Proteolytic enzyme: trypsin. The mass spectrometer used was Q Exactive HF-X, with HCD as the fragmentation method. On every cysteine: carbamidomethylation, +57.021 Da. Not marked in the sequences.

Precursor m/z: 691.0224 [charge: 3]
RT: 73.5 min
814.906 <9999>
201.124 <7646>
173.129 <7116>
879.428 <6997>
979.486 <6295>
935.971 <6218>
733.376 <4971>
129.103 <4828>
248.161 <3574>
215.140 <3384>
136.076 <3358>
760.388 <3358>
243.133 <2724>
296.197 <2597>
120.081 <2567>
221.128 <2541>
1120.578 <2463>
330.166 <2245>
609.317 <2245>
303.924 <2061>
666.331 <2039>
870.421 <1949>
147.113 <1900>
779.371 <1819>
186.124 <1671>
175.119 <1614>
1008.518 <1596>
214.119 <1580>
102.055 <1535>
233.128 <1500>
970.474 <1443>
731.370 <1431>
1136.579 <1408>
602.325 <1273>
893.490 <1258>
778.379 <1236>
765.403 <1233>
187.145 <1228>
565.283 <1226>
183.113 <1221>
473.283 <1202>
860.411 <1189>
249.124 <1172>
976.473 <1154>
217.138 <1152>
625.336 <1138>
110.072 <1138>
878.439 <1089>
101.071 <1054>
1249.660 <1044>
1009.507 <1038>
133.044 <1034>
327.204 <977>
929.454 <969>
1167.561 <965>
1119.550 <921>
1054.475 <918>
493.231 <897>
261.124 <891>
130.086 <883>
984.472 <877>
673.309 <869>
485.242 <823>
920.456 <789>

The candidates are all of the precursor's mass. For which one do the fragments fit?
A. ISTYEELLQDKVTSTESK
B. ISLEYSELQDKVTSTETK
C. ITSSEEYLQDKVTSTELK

Selected: B, ISLEYSELQDKVTSTETK. Counting the matched b and y ions gives 4 for A, 16 for B and 3 for C.

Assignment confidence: firm
Fragment ions:
101.071 imm Q
102.055 imm E
129.103 y1-H2O
130.086 y1-NH3
136.076 imm Y
147.113 y1
173.129 a2
183.113 b2-H2O
201.124 b2
215.140 internal LE-CO
243.133 internal LE
248.161 y2
296.197 b3-H2O
330.166 internal SLE
493.231 internal SLEY
565.283 y5
625.336 y11^2
666.331 y6
733.376 y13^2
765.403 y7
814.906 y14^2
870.421 y15-H2O^2
879.428 y15^2
893.490 y8
935.971 y16^2
970.474 y17-H2O^2
979.486 y17^2
1008.518 y9
1119.550 y10-NH3
1136.579 y10
1249.660 y11